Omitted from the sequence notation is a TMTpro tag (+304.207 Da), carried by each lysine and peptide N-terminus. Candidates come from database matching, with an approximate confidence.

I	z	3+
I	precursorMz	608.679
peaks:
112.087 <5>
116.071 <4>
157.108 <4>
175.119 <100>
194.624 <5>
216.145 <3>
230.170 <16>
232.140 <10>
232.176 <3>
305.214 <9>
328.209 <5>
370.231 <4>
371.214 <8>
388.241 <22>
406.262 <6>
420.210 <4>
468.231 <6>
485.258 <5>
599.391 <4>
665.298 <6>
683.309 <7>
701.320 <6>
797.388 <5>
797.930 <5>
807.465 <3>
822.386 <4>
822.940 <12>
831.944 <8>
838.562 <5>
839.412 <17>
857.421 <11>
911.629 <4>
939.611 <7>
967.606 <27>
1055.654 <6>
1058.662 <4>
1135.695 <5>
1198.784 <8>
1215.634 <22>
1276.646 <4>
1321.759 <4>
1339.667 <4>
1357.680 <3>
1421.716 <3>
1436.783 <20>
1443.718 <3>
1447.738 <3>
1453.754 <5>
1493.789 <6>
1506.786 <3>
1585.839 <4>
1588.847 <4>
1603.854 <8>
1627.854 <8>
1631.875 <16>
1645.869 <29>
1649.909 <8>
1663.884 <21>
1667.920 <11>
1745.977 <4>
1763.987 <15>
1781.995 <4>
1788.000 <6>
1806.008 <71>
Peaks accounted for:
m/z 175.119: y1 +R
m/z 388.241: y3 +GR
m/z 194.624: y3^2
m/z 857.421: y8
m/z 406.262: b1 +T
m/z 838.562: b2 +K
m/z 967.606: b3 +E
m/z 1135.695: b5 +PA
m/z 1321.759: b7 +GE
m/z 1436.783: b8 +N[Deamidated]
m/z 1649.909: b10 +GR
m/z 157.108: y1-H2O
m/z 370.231: y3-H2O
m/z 371.214: y3-NH3
m/z 485.258: y4-H2O
m/z 839.412: y8-H2O
m/z 420.210: y8-H2O^2
m/z 939.611: a3
m/z 112.087: imm(R-NH3)
m/z 305.214: tag ion
Sequence: TKEPAGEN[Deamidated]GRR
Match confidence: 0.99
Mods: deamidation on N8 | Molecular formula: C64[13C]14H132N20[15N]4O25 | Calculated monoisotopic mass: 1823.0147 Da | Cleavages seen: 7 of 10 | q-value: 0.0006 | Source protein: NADPH--cytochrome P450 reductase (Por, P37040) | Organism: Mus musculus | Neutral mass: 1823.015 Da | Order not fixed by the main ion series: P4-A5, G6-E7, G9-R10

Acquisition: The analysed material came from Mus musculus. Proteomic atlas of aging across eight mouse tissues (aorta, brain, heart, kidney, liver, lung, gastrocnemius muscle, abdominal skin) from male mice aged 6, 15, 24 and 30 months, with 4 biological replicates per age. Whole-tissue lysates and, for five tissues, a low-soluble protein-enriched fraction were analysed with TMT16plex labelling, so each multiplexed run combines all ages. The sample: strain: C57BL/6J; genotype: wild type; mixed in run: ages 6, 15, 24 and 30 months. The peptides come from proteins digested with trypsin. Spectra from Orbitrap Fusion Lumos.